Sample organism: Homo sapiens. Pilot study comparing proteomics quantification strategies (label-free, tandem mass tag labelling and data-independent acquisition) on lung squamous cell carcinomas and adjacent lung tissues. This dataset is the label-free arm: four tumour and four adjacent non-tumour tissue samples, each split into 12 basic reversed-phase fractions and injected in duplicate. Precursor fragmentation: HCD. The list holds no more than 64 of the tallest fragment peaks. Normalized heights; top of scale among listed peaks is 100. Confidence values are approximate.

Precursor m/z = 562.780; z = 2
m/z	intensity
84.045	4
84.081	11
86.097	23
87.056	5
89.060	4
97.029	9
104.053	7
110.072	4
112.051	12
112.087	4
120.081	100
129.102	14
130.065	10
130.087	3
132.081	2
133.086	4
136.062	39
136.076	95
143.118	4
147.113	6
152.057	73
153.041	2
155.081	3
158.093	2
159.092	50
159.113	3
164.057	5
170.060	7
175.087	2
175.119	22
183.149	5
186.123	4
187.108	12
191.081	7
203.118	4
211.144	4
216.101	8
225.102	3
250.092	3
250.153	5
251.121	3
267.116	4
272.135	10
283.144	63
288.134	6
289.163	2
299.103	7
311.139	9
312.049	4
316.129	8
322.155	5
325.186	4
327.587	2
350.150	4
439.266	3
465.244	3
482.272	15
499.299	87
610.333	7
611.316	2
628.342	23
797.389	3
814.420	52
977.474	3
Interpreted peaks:
175.119,y1
289.163,y2
499.299,y4
250.153,y4^2+
628.342,y5
814.420,y6
311.139,b2
158.093,y1-17
272.135,y2-17
482.272,y4-17
610.333,y5-18
611.316,y5-17
797.389,y6-17
283.144,a2
183.149,internal-PL-28
211.144,internal-PL
288.134,internal-WE-28
316.129,internal-WE
322.155,internal-YW-28
325.186,internal-PLN
350.150,internal-YW
84.045,immonium E-18
86.097,immonium L/I
87.056,immonium N
112.087,immonium R-17
120.081,immonium F
136.076,immonium Y
159.092,immonium W
Leading candidate: FYWEPLNR 0.99
PTMs: none
Calculated mass: 1123.5451 Da
Share of listed intensity explained: 68%